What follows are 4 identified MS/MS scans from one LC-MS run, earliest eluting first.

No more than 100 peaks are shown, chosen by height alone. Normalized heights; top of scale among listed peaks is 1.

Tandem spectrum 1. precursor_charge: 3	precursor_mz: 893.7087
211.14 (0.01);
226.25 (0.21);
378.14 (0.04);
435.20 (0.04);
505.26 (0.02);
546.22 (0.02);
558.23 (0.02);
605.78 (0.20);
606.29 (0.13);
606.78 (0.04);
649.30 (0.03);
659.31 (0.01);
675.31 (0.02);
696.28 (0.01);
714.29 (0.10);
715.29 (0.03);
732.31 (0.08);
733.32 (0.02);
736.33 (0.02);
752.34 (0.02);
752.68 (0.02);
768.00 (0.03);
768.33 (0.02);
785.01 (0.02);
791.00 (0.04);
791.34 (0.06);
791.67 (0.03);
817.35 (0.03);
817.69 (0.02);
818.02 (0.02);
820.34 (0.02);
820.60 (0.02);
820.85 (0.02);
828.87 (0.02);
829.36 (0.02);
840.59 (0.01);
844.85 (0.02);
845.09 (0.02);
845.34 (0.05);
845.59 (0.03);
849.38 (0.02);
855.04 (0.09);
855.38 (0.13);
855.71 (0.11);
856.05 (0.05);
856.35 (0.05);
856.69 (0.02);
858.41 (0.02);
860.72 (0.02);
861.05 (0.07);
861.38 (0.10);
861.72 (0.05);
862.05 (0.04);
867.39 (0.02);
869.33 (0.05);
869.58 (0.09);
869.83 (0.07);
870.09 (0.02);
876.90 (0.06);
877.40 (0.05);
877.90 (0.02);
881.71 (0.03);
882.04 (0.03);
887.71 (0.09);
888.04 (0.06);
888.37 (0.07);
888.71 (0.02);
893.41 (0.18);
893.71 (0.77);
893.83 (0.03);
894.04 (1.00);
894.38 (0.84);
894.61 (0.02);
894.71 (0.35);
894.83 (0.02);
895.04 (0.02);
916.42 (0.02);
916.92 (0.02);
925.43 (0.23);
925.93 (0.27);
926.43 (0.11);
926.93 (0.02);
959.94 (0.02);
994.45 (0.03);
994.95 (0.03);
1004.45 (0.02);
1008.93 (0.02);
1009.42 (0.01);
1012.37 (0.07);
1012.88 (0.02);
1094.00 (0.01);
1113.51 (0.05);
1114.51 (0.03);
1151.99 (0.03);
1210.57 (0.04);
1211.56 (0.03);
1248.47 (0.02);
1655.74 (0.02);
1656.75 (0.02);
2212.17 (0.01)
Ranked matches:
1. IPS(ph)PTSS(ph)PPPSSSSPPFHGSNSPDR	98%
Matched intensity: 69%
Bond coverage: 12 of 24
Stretches of unproven order: I1-P2, P4-S6, P10-S11, P16-F17, H18-G19, S20-R25
Peak annotations: 675.31 y6 | 435.20 y8 2+ +HG | 1113.51 y10 +PF | 1210.57 y11 +P | 605.78 y11 2+ | 649.30 y12 2+ +S | 736.33 y14 2+ +SS | 1655.74 y16 +PS | 876.90 y17 2+ +P | 925.43 y18 2+ +P | 1008.93 y19 2+ +S(ph) | 768.00 y22 3+ +PTS | 211.14 b2 +IP | 378.14 b3 +S(ph) | 916.42 y18-H2O 2+ | 916.92 y18-NH3 2+ | 959.94 y19-H3PO4 2+ | 558.23 b5-H2O | 861.05 precursor-H3PO4 3+ | 887.71 precursor-H2O 3+ | 893.71 precursor 3+ | 606.29 y11 2+ isotope | 606.78 y11 2+ 2nd isotope | 768.33 y22 3+ isotope | 861.38 precursor-H3PO4 3+ isotope | 861.72 precursor-H3PO4 3+ 2nd isotope | 862.05 precursor-H3PO4 3+ 3rd isotope | 877.40 y17 2+ isotope | 877.90 y17 2+ 2nd isotope | 888.04 precursor-H2O 3+ isotope | 888.37 precursor-H2O 3+ 2nd isotope | 888.71 precursor-H2O 3+ 3rd isotope | 894.04 precursor 3+ isotope | 894.38 precursor 3+ 2nd isotope | 894.71 precursor 3+ 3rd isotope | 925.93 y18 2+ isotope | 926.43 y18 2+ 2nd isotope | 926.93 y18 2+ 3rd isotope | 1009.42 y19 2+ isotope | 1114.51 y10 isotope | 1211.56 y11 isotope | 1656.75 y16 isotope

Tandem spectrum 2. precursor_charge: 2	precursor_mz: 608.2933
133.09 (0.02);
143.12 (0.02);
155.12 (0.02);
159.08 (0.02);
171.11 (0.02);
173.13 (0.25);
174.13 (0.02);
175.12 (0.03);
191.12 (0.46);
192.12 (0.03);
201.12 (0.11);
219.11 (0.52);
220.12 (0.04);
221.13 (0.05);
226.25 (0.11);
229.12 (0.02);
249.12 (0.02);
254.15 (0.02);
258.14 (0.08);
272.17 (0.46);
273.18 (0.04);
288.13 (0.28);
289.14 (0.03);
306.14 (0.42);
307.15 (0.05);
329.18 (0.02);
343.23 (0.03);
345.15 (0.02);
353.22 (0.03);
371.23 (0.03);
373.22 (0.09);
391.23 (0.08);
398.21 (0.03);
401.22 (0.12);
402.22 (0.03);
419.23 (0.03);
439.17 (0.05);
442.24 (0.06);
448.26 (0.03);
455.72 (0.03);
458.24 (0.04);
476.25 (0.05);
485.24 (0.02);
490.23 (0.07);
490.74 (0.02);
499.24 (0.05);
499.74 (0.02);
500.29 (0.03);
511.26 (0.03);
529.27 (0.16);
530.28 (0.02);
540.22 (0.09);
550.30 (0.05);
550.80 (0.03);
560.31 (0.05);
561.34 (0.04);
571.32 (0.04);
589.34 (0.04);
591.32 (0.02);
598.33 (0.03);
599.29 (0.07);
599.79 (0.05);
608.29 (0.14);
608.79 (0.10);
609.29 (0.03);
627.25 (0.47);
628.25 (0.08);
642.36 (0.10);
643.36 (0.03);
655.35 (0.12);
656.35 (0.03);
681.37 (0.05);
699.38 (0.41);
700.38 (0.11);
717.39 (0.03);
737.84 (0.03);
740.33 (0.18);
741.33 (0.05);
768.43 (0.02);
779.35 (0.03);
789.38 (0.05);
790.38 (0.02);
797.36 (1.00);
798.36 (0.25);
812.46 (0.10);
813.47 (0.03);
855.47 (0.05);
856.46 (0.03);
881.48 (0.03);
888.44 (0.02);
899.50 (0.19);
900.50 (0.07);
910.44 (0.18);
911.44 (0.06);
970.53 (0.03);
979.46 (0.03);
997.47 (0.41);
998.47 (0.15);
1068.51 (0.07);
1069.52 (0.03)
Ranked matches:
1. FASLGLSTS(ph)PR	99%
Matched intensity: 87%
Bond coverage: 10 of 10
Stretches of unproven order: none
Peak annotations: 175.12 y1 +R | 272.17 y2 +P | 439.17 y3 +S(ph) | 540.22 y4 +T | 627.25 y5 +S | 740.33 y6 +L | 797.36 y7 +G | 910.44 y8 +L | 455.72 y8 2+ | 997.47 y9 +S | 499.24 y9 2+ | 1068.51 y10 +A | 219.11 b2 +FA | 306.14 b3 +S | 419.23 b4 +L | 476.25 b5 +G | 589.34 b6 +L | 442.24 y4-H3PO4 | 529.27 y5-H3PO4 | 642.36 y6-H3PO4 | 699.38 y7-H3PO4 | 779.35 y7-H2O | 812.46 y8-H3PO4 | 899.50 y9-H3PO4 | 979.46 y9-H2O | 490.23 y9-H2O 2+ | 970.53 y10-H3PO4 | 288.13 b3-H2O | 401.22 b4-H2O | 458.24 b5-H2O | 571.32 b6-H2O | 191.12 a2 | 391.23 a4 | 448.26 a5 | 561.34 a6 | 599.29 precursor-H2O 2+ | 608.29 precursor 2+ | 143.12 internal LG-CO | 159.08 internal AS | 171.11 internal LG | 173.13 internal SL-CO | 201.12 internal SL | 258.14 internal SLG | 329.18 internal ASLG | 371.23 internal SLGL | 174.13 internal SL-CO isotope | 192.12 a2 isotope | 220.12 b2 isotope | 273.18 y2 isotope | 289.14 b3-H2O isotope | 307.15 b3 isotope | 402.22 b4-H2O isotope | 490.74 y9-H2O 2+ isotope | 499.74 y9 2+ isotope | 530.28 y5-H3PO4 isotope | 599.79 precursor-H2O 2+ isotope | 608.79 precursor 2+ isotope | 609.29 precursor 2+ 2nd isotope | 628.25 y5 isotope | 643.36 y6-H3PO4 isotope | 700.38 y7-H3PO4 isotope | 741.33 y6 isotope | 798.36 y7 isotope | 813.47 y8-H3PO4 isotope | 900.50 y9-H3PO4 isotope | 911.44 y8 isotope | 998.47 y9 isotope | 1069.52 y10 isotope

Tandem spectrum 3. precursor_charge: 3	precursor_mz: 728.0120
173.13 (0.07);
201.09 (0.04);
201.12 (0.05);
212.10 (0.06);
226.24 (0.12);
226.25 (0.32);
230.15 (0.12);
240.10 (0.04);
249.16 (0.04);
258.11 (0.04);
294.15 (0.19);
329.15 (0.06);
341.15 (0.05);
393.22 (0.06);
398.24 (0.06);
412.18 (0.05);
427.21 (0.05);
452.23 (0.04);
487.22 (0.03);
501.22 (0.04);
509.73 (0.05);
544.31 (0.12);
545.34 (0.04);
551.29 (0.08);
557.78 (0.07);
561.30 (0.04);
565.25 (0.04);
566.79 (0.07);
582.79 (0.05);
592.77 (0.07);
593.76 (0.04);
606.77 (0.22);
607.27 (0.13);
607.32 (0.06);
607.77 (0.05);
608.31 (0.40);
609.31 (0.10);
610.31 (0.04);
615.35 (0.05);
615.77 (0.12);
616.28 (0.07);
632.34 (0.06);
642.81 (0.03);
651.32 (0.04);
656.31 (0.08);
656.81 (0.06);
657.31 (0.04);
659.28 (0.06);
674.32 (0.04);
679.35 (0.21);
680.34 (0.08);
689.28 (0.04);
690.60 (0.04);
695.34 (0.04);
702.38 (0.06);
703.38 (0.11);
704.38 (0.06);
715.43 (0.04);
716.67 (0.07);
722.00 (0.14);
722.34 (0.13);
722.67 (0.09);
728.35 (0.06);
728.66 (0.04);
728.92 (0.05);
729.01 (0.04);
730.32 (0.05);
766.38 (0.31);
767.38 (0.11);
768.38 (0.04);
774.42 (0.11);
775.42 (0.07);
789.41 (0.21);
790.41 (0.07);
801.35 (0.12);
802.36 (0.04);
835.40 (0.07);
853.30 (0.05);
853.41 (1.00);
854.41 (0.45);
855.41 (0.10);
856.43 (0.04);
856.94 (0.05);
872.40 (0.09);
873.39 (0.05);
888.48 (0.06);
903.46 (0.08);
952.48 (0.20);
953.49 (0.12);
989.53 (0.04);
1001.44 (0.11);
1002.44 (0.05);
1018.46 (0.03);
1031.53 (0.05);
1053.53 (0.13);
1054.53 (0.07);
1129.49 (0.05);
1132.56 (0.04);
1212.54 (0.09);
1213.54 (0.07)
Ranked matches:
1. TKS(ph)VYAAAEQTVSSAGSAVM(ox)K	95%
Matched intensity: 82%
Bond coverage: 16 of 20
Stretches of unproven order: T1-K2, S3-Y5, S17-A18
Peak annotations: 294.15 y2 +M(ox)K | 393.22 y3 +V | 551.29 y5 +SA | 608.31 y6 +G | 679.35 y7 +A | 766.38 y8 +S | 853.41 y9 +S | 427.21 y9 2+ | 952.48 y10 +V | 1053.53 y11 +T | 230.15 b2 +TK | 659.28 b5 +S(ph)VY | 730.32 b6 +A | 801.35 b7 +A | 872.40 b8 +A | 1001.44 b9 +E | 501.22 b9 2+ | 1129.49 b10 +Q | 565.25 b10 2+ | 615.77 b11 2+ +T | 1018.46 b20 2+ | 544.31 y6-CH4SO | 615.35 y7-CH4SO | 702.38 y8-CH4SO | 789.41 y9-CH4SO | 835.40 y9-H2O | 888.48 y10-CH4SO | 989.53 y11-CH4SO | 582.79 y12-NH3 2+ | 398.24 b4-H3PO4 | 240.10 b4-NH3 2+ | 561.30 b5-H3PO4 | 632.34 b6-H3PO4 | 703.38 b7-H3PO4 | 774.42 b8-H3PO4 | 903.46 b9-H3PO4 | 452.23 b9-H3PO4 2+ | 1031.53 b10-H3PO4 | 1132.56 b11-H3PO4 | 1212.54 b11-H2O | 566.79 b11-H3PO4 2+ | 606.77 b11-H2O 2+ | 656.31 b12-H2O 2+ | 695.34 precursor-H3PO4 3+ | 722.00 precursor-H2O 3+ | 173.13 internal TV-CO | 201.09 internal AE | 201.12 internal TV | 258.11 internal EQ | 329.15 internal AEQ | 607.27 b11-H2O 2+ isotope | 607.77 b11-H2O 2+ 2nd isotope | 609.31 y6 isotope | 616.28 b11 2+ isotope | 656.81 b12-H2O 2+ isotope | 657.31 b12-H2O 2+ 2nd isotope | 680.34 y7 isotope | 704.38 b7-H3PO4 isotope | 722.34 precursor-H2O 3+ isotope | 722.67 precursor-H2O 3+ 2nd isotope | 767.38 y8 isotope | 768.38 y8 2nd isotope | 775.42 b8-H3PO4 isotope | 790.41 y9-CH4SO isotope | 802.36 b7 isotope | 854.41 y9 isotope | 855.41 y9 2nd isotope | 873.39 b8 isotope | 953.49 y10 isotope | 1002.44 b9 isotope | 1054.53 y11 isotope | 1213.54 b11-H2O isotope

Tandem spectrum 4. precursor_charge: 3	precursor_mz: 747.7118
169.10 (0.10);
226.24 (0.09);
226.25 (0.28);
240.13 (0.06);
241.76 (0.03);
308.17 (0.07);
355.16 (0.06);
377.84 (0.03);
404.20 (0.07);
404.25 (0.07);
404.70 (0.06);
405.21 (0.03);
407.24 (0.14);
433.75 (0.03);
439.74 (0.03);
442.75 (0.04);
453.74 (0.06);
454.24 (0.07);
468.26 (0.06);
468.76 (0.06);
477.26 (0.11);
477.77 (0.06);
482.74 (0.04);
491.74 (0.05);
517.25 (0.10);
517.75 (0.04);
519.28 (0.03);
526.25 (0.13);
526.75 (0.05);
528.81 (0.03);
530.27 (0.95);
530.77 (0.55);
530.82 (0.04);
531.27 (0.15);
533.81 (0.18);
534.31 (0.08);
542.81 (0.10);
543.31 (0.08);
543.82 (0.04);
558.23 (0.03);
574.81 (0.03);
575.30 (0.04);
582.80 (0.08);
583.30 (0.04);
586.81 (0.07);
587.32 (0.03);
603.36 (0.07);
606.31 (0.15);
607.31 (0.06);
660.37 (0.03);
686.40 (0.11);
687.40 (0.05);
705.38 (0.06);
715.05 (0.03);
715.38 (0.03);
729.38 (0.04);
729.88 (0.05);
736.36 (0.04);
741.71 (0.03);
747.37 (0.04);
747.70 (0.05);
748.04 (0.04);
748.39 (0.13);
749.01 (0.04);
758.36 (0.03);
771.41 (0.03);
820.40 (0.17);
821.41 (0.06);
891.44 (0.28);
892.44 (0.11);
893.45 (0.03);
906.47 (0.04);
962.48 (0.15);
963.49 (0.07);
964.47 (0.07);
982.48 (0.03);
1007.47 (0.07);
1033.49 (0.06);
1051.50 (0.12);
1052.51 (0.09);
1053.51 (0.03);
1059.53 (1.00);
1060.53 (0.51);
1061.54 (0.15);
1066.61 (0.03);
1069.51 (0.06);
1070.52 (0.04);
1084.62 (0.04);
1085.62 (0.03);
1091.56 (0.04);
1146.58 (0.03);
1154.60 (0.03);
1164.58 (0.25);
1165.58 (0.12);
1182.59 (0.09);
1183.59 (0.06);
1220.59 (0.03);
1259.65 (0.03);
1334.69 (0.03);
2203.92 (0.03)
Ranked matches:
1. VAHVPVT(ph)PTSLPAADVSDSGLK	99%
Matched intensity: 75%
Bond coverage: 14 of 21
Stretches of unproven order: V1-H3, P5-V6, P8-T9, S19-K22
Peak annotations: 404.25 y4 | 519.28 y5 +D | 606.31 y6 +S | 705.38 y7 +V | 820.40 y8 +D | 891.44 y9 +A | 962.48 y10 +A | 1059.53 y11 +P | 530.27 y11 2+ | 586.81 y12 2+ +L | 1259.65 y13 +S | 729.38 y15 2+ +PT | 308.17 b3 +VAH | 407.24 b4 +V | 603.36 b6 +PV | 982.48 b9 +T(ph)PT | 491.74 b9 2+ | 1069.51 b10 +S | 1182.59 b11 +L | 1154.60 y12-H2O | 686.40 b7-H3PO4 | 964.47 b9-H2O | 442.75 b9-H3PO4 2+ | 482.74 b9-H2O 2+ | 1051.50 b10-H2O | 526.25 b10-H2O 2+ | 1084.62 b11-H3PO4 | 1164.58 b11-H2O | 542.81 b11-H3PO4 2+ | 582.80 b11-H2O 2+ | 715.05 precursor-H3PO4 3+ | 741.71 precursor-H2O 3+ | 169.10 internal PA | 240.13 internal PAA | 355.16 internal PAAD | 526.75 b10-H2O 2+ isotope | 530.77 y11 2+ isotope | 531.27 y11 2+ 2nd isotope | 543.31 b11-H3PO4 2+ isotope | 543.82 b11-H3PO4 2+ 2nd isotope | 583.30 b11-H2O 2+ isotope | 587.32 y12 2+ isotope | 607.31 y6 isotope | 687.40 b7-H3PO4 isotope | 715.38 precursor-H3PO4 3+ isotope | 729.88 y15 2+ isotope | 821.41 y8 isotope | 892.44 y9 isotope | 893.45 y9 2nd isotope | 963.49 y10 isotope | 1052.51 b10-H2O isotope | 1053.51 b10-H2O 2nd isotope | 1060.53 y11 isotope | 1061.54 y11 2nd isotope | 1070.52 b10 isotope | 1085.62 b11-H3PO4 isotope | 1165.58 b11-H2O isotope | 1183.59 b11 isotope

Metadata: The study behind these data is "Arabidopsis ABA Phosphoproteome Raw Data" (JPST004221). Species of origin: Arabidopsis thaliana. The study tracks how the Arabidopsis phosphoproteome responds to abscisic acid over time in shoots and roots. Two-week-old wild-type Col-0 seedlings were treated with 50 µM ABA for 0, 15, 30 and 90 min, with three independent biological replicates per condition. enzyme=trypsin. Fragmentation: HCD; instrument: Q Exactive.